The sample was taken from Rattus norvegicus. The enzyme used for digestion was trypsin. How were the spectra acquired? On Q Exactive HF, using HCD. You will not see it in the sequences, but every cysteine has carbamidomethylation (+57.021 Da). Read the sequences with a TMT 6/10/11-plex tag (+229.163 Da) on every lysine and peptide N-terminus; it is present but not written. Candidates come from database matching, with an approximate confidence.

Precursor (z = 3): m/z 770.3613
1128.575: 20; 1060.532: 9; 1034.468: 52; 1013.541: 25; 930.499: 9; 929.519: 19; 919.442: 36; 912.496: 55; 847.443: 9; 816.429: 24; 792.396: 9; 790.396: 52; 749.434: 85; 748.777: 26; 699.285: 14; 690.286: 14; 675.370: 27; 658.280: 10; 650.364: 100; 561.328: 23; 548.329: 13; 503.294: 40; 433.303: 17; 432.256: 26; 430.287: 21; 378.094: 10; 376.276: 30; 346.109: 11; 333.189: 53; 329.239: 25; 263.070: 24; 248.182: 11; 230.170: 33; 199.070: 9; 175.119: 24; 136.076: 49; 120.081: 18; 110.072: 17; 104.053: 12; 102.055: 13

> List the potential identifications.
{"VTMNDEDM(+15.99)DTYVFAVGTR": "99%"}

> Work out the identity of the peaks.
{"y1": 175.119, "y3": 333.189, "y4": 432.256, "y5": 503.294, "y6": 650.364, "y7": 749.434, "y8": 912.496, "y9": 1013.541, "y10": 1128.575, "b1": 329.239, "b2": 430.287, "b3": 561.328, "b4": 675.370, "b5": 790.396, "b6": 919.442, "b7": 1034.468, "internal DM(+15.99)": 263.070, "internal DM(+15.99)D": 378.094, "E immonium": 102.055, "M immonium": 104.053, "F immonium": 120.081, "Y immonium": 136.076, "cleaved tag": 230.170}

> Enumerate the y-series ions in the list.
y1, y3, y4, y5, y6, y7, y8, y9 and y10.

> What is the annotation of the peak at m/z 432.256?
Identity of m/z 432.256: y4 - the last 4 residues (VGTR), charge 1+.

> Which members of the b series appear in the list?
b1, b2, b3, b4, b5, b6 and b7.

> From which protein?
PAT complex subunit CCDC47 (Ccdc47, Q5U2X6), residues 249 to 266.